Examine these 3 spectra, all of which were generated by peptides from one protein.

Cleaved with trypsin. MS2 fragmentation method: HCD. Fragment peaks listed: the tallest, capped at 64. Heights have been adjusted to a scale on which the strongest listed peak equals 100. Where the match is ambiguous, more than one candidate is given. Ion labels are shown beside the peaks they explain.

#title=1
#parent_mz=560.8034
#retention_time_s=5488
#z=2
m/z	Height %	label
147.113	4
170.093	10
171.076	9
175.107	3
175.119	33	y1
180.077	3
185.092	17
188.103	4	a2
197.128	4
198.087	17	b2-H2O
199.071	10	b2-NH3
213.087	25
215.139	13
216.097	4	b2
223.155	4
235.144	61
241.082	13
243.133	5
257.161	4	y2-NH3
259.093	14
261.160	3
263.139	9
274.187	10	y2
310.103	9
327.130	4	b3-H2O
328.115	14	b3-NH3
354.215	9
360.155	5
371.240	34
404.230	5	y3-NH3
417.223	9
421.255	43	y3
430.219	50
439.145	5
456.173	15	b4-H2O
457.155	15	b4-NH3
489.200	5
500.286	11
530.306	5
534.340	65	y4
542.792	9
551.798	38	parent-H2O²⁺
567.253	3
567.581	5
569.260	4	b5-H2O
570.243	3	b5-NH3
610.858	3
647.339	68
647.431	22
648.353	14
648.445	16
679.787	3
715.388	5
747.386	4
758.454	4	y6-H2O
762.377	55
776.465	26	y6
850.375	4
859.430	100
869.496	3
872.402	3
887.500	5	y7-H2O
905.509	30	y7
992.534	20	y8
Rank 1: QSEEIIFVR
Match probability: 99%
Probably mixed in: YVPDFEPVR/2 at m/z 561.28, with b2 = 263.14 | y3 = 371.24 | y4 = 500.29 | y6 = 762.38 | y7 = 859.43

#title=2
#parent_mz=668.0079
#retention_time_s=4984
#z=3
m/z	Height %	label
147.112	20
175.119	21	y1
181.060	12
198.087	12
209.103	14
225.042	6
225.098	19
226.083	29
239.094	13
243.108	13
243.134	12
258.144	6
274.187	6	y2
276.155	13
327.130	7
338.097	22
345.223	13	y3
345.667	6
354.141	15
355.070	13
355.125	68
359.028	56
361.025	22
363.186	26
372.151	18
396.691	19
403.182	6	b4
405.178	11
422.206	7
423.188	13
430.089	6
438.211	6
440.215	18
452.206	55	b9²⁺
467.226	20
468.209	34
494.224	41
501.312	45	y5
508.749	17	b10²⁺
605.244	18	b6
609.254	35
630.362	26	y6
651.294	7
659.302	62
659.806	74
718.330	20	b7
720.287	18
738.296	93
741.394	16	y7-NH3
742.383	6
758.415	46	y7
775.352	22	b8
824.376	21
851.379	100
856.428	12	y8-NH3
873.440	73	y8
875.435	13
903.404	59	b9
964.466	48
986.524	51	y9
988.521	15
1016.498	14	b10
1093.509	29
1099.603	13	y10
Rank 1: GAHHSDIGQILDQEGVAVR
Match probability: 99%
Probably mixed in: QNELIEDMSEK/2 at m/z 668.31, with y1 = 147.11 | b2 = 243.11 | y2 = 276.16 | y3 = 363.19 | b3 = 372.15 | y4 = 494.22 | y5 = 609.25 | y6 = 738.30 | y7 = 851.38 | y8 = 964.47 | y9 = 1093.51

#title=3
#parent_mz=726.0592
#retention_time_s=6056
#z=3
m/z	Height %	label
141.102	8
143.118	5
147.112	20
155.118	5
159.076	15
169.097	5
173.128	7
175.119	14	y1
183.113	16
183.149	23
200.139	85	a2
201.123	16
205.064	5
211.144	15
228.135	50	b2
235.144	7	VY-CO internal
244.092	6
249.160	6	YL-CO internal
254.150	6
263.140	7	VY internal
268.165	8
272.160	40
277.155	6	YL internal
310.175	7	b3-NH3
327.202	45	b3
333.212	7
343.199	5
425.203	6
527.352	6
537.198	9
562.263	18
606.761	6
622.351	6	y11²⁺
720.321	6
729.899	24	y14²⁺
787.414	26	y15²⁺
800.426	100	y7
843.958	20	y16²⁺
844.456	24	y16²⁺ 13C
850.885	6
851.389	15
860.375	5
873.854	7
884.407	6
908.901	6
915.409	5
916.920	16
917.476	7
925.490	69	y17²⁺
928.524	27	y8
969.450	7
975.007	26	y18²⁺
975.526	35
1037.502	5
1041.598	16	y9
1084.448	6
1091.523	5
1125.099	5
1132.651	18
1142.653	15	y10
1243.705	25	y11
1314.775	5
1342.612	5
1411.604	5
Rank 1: NLVYLDSGATTLKPQSVVDR
Match probability: 99%

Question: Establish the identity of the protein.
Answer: Cysteine desulfurase (B9G79_17370, A0A1Z3NCM2, Bdellovibrio bacteriovorus).

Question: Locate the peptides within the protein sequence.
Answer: NLVYLDSGATTLKPQSVVDR (26-45), QSEEIIFVR (87-95), GAHHSDIGQILDQEGVAVR (344-362).

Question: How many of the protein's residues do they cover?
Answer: 48 of 409 residues covered (12%).